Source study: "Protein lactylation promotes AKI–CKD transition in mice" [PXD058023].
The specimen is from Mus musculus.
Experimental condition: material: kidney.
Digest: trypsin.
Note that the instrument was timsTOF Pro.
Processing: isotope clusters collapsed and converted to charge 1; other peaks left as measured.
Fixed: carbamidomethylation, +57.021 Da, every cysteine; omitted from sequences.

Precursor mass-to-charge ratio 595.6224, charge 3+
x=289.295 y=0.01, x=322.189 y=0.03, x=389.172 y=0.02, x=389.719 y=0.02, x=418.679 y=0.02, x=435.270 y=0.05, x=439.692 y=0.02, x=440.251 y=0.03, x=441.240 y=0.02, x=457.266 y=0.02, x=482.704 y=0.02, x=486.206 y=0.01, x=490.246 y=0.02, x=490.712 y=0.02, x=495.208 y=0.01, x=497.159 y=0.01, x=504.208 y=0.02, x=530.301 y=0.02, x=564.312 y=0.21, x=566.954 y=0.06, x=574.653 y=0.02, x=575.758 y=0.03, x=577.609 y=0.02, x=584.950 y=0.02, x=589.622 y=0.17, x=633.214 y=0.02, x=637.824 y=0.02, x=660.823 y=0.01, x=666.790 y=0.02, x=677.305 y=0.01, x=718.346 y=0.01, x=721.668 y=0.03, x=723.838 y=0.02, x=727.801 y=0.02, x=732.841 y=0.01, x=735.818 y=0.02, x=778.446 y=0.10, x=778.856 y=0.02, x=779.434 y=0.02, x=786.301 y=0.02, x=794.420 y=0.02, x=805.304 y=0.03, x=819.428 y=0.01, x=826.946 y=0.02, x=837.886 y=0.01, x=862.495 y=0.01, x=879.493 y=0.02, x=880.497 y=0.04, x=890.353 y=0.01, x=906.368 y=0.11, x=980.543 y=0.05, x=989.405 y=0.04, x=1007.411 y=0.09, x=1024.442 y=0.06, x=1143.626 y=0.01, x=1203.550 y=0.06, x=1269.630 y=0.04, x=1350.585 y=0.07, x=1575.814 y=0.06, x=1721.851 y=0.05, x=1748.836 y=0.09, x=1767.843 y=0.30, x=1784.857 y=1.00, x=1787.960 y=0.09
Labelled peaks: 322.189 (y2+ +FR), 435.270 (y3+ +I), 564.312 (y4+ +E), 778.446 (y5+ +K[hydroxyisobutyryl]), 879.493 (y6+ +T), 440.251 (y6++), 980.543 (y7+ +T), 906.368 (b7+), 1007.411 (b8+ +T), 504.208 (b8++), 1350.585 (b10+ +K[hydroxyisobutyryl]E), 495.208 (b4-H2O+), 989.405 (b8-H2O+), 1203.550 (b9-H2O+), 666.790 (b10-H2O++), 723.838 (b11-NH3++), 589.622 (precursor-H2O+++), 1784.857 (precursor+), 457.266 (internal K[hydroxyisobutyryl]EI)
Rank 1: M[Oxidation]LDHEYTTK[hydroxyisobutyryl]EIFR [high]
Mods: oxidation on M1 and hydroxyisobutyrylation on K9
Molecular formula: C79H121N19O26S
Calculated mass: 1783.8451 Da
Share of listed intensity explained: 59%
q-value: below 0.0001
Taxon: Mus musculus
Order not fixed by the main ion series: M1-Y6, F12-R13